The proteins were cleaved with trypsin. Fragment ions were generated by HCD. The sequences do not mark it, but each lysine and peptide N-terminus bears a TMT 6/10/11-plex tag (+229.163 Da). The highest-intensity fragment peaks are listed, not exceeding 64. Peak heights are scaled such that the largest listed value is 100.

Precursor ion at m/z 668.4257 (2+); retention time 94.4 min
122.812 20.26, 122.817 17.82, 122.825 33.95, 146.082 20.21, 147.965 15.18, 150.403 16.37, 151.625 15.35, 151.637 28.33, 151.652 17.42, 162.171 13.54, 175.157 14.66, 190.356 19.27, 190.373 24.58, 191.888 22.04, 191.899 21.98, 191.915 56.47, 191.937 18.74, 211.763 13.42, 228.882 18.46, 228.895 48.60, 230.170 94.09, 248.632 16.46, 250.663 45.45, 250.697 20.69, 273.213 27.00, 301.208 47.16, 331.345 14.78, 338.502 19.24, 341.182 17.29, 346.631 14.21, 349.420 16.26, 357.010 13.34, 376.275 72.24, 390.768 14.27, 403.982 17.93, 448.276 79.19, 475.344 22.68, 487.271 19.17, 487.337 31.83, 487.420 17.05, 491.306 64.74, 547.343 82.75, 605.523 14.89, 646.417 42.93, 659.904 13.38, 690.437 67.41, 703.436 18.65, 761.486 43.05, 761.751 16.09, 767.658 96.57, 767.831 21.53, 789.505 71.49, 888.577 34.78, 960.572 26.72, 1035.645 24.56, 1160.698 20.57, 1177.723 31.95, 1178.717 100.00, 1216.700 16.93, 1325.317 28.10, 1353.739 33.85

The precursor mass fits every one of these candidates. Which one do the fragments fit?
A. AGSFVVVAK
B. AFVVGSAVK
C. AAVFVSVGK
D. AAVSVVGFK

Option: B; peptide: AFVVGSAVK.

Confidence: 99%
Annotation: 376.275 = y_1; 475.344 = y_2; 690.437 = y_5; 789.505 = y_6; 888.577 = y_7; 1035.645 = y_8; 301.208 = b_1; 448.276 = b_2; 547.343 = b_3; 646.417 = b_4; 703.436 = b_5; 960.572 = b_8; 273.213 = a_1; 659.904 = precursor-17^2; 230.170 = cleaved tag